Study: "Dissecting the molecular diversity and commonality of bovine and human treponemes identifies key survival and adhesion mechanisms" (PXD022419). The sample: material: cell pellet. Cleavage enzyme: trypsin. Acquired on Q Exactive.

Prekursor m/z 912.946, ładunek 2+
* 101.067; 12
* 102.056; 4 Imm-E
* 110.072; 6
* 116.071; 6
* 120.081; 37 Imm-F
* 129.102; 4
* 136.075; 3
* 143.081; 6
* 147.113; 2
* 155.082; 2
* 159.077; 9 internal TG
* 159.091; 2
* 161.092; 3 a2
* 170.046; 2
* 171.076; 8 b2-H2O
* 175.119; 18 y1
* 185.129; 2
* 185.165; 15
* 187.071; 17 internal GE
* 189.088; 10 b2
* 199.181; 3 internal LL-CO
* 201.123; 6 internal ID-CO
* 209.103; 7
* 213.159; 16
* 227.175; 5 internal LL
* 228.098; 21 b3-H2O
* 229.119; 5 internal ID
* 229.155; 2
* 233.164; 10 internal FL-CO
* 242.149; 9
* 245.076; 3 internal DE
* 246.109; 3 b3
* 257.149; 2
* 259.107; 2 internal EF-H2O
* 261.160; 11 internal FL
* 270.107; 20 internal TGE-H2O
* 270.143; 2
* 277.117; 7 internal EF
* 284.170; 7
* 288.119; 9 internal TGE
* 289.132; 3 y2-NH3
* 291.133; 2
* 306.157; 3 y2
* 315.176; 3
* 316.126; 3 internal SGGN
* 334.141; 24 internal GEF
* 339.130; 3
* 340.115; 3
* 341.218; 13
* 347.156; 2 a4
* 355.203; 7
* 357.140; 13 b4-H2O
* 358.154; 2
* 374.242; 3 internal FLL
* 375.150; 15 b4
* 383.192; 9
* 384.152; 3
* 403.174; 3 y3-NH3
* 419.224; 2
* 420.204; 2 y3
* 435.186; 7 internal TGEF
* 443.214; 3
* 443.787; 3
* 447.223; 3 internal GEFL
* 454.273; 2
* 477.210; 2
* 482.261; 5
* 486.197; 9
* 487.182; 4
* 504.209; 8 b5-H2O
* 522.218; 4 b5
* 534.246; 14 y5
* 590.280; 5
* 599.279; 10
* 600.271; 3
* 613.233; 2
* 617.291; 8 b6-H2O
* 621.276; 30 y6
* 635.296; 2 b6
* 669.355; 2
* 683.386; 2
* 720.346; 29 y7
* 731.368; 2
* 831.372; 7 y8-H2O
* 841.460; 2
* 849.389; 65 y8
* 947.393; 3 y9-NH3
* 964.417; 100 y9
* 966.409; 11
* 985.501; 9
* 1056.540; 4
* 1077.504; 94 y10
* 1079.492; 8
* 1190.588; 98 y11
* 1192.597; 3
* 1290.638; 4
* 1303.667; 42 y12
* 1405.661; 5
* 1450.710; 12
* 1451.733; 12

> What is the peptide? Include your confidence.
STGEFLLIDEVSGGNMR - very strong
Another precursor seems to contribute: VLQIATNPGDLVLDSFAGSGTTGAVAHK [z=3] - 147.113 -> y1, 213.159 -> b2, 284.170 -> y2, 341.218 -> b3, 683.386 -> y7, 985.501 -> y11, 1056.540 -> y12, 1290.638 -> y14